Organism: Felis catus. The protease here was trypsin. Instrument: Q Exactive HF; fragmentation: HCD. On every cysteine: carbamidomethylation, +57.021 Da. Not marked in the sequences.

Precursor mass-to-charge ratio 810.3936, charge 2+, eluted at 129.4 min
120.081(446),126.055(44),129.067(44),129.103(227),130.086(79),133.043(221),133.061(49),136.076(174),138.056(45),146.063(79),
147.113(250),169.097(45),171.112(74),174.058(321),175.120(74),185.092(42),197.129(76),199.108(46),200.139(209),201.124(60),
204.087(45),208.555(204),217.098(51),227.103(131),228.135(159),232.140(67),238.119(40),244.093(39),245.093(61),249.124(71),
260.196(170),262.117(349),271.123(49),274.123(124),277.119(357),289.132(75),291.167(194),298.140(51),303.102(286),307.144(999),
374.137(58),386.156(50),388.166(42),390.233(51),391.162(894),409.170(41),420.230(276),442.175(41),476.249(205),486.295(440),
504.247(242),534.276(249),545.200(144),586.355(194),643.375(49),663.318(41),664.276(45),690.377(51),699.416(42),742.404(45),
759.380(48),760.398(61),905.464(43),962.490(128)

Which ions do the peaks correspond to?
120.08 is immonium F, 129.10 is y1-H2O, 130.09 is y1-NH3, 146.06 is a1, 147.11 is y1, 174.06 is b1, 228.14 is internal-GLG, 260.20 is y2, 303.10 is b2, 374.14 is b3, 486.30 is y4, 545.20 is b5, 690.38 is y6, 905.46 is y8, 962.49 is y9

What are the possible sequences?
(+42.01)-MEANGLGSQGFPELK
Conf.: almost certain

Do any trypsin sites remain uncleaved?
The peptide contains none.